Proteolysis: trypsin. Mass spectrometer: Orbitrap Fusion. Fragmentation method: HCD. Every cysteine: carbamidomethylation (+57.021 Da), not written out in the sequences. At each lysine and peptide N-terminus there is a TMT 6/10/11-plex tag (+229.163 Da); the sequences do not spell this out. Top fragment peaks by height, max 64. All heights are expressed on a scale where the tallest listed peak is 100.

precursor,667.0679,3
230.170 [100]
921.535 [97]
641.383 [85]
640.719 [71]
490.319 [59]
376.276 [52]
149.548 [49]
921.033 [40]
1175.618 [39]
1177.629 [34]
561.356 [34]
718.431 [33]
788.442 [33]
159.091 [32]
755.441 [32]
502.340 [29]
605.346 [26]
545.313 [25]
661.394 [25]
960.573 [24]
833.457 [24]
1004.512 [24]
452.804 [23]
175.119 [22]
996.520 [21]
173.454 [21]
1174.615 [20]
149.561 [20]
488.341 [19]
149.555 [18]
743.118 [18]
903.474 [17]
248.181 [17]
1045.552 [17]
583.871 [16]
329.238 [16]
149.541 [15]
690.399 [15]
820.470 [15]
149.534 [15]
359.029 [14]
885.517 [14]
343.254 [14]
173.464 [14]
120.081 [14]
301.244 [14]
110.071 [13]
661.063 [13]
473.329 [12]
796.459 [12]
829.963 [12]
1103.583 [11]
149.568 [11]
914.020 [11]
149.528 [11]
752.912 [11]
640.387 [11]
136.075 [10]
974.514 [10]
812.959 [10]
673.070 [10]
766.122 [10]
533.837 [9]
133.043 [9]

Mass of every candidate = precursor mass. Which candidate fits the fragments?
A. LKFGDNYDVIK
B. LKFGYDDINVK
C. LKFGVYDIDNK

Answer C: LKFGVYDIDNK. The b and y ion matches total 3 for A, 3 for B and 12 for C.

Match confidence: 99%
Fragment annotation: 120.08: immonium F, 136.08: immonium Y, 230.17: tag ion, 343.25: b1, 376.28: y1, 452.80: b4^2+, 490.32: y2, 502.34: b5^2+, 583.87: b6^2+, 605.35: y3, 641.38: b7^2+, 661.06: parent-H2O^3+, 661.39: parent-NH3^3+, 718.43: y4, 755.44: b9^2+, 833.46: y5, 996.52: y6